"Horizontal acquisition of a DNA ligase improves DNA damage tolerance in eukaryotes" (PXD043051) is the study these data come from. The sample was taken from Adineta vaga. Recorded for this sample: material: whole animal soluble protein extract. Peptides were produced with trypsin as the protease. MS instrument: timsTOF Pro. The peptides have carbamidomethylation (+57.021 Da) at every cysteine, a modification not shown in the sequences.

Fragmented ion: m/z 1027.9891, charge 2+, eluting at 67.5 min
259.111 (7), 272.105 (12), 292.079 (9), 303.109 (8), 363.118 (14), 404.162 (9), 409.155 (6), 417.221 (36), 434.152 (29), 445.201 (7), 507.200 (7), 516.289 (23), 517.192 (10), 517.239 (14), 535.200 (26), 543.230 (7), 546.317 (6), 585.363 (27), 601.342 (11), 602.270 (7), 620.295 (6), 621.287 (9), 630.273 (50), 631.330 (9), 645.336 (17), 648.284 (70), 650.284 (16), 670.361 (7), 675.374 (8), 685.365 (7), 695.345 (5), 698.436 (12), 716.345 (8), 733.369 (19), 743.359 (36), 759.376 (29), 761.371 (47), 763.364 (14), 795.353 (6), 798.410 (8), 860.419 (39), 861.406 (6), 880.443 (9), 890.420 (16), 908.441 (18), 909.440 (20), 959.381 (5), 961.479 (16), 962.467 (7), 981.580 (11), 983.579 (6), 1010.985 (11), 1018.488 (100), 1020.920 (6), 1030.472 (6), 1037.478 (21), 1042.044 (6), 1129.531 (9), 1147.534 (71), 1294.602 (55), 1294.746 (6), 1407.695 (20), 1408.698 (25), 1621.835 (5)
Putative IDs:
- MCAATLLFEGTTNEVNQR (99%)
Precursor mass error: +3.7 ppm
Intensity explained: 75%
Bond coverage: 15 of 17
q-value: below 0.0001
Observed mass: 2053.964 Da
Order taken from the database: N16-R18
Annotated peaks: b2+ = 292.079, b3+ = 363.118, int(CAAT) = 404.162, y3+ = 417.221, b4+ = 434.152, y4+ = 516.289, b5-H2O+ = 517.192, b5+ = 535.200, a6+ = 620.295, b6-H2O+ = 630.273, y5+ = 645.336, b6+ = 648.284, y12-H2O++ = 695.345, a7+ = 733.369, b7-H2O+ = 743.359, y6+ = 759.376, b7+ = 761.371, y7+ = 860.419, a8+ = 880.443, b8-H2O+ = 890.420, b8+ = 908.441, b8+ M+1 = 909.440, y8+ = 961.479, y17++ = 962.467, y9+ = 1018.488, b9+ = 1037.478, y10-H2O+ = 1129.531, y10+ = 1147.534, y11+ = 1294.602, y12+ = 1407.695, y12+ M+1 = 1408.698, y14+ = 1621.835